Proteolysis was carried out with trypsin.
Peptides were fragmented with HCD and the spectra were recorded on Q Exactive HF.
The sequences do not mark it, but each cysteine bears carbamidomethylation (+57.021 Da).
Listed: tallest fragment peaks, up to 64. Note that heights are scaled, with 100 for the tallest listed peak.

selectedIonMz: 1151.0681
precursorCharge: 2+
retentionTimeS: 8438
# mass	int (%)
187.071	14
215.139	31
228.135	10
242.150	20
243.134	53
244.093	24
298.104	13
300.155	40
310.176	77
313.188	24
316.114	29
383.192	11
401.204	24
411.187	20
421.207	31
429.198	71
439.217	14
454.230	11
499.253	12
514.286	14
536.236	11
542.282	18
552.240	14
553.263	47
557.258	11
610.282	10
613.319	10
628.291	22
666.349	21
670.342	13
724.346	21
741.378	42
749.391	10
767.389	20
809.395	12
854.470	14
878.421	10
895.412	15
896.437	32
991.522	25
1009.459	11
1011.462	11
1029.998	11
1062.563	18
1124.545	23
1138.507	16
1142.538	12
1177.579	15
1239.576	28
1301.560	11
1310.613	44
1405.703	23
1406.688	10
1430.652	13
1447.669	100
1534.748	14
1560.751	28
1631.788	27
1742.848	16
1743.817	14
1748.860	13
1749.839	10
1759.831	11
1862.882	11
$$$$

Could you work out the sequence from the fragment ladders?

The precursor's neutral mass is 2300.122 Da, given m/z 1151.0681 and charge 2+.

y ladder, starting at 19.018 for water plus a proton, read from the C-terminus:
y2 310.176: +291.158 = a gap (could be K + Y, in either order)
y3 439.217: +129.041 = E
y4 553.263: +114.046 = N
y5 666.349: +113.086 = L/I
y6 767.389: +101.040 = T
y7 896.437: +129.048 = E
y8 1011.462: +115.025 = D
y9 1124.545: +113.083 = L/I
y10 1239.576: +115.031 = D
y11 1310.613: +71.037 = A
y12 1447.669: +137.056 = H
y13 1560.751: +113.082 = L/I
y14 1631.788: +71.037 = A
y15 1759.831: +128.043 = Q
Spacing between the final y ion and MH+: 541.30 = a stretch that the mass alone does not identify

b series read N-terminus first; origin at a proton (1.007):
b2 243.134: +242.127 = a gap (could be E + L/I, or K + N, in either order)
b3 300.155: +57.021 = G
b4 429.198: +129.043 = E
b5 542.282: +113.084 = L/I
b6 670.342: +128.060 = Q
b7 741.378: +71.036 = A
b8 854.470: +113.092 = L/I
b9 991.522: +137.052 = H
b10 1062.563: +71.041 = A
b11 1177.579: +115.016 = D
b13 1405.703: +228.124 = a gap (could be D + L/I, or E + V, in either order)
b14 1534.748: +129.045 = E
b16 1748.860: +214.112 = a gap (could be D + V, or L/I + T, in either order)

Combined: <242.127>GELQALHADLDETLNE<291.158>. These steps give only the mass of each gap. L is written for L/I.

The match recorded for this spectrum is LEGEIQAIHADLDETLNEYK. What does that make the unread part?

- LE: calculated 242.127, observed 242.127
- YK: calculated 291.158, observed 291.158
The whole peptide comes to 2300.117 Da, against 2300.122 measured.

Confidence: 99%
Ions assigned: int EG at 187.071; a2 at 215.139; int LN at 228.135; int IQ at 242.150; b2 at 243.134; int NE at 244.093; int EGE-H2O at 298.104; b3 at 300.155; y2 at 310.176; int IQA at 313.188; int EGE at 316.114; a4 at 401.204; b4-H2O at 411.187; y3-H2O at 421.207; b4 at 429.198; y3 at 439.217; a5 at 514.286; y4-NH3 at 536.236; b5 at 542.282; y4 at 553.263; y5 at 666.349; b6 at 670.342; y12²⁺ at 724.346; b7 at 741.378; y6-H2O at 749.391; y6 at 767.389; b15-H2O²⁺ at 809.395; b8 at 854.470; y7-H2O at 878.421; y7 at 896.437; b9 at 991.522; y8 at 1011.462; y18²⁺ at 1029.998; b10 at 1062.563; y9 at 1124.545; precursor-NH3²⁺ at 1142.538; b11 at 1177.579; y10 at 1239.576; y11 at 1310.613; b13 at 1405.703; y12-NH3 at 1430.652; y12 at 1447.669; b14 at 1534.748; y13 at 1560.751; y14 at 1631.788; b16 at 1748.860; y15 at 1759.831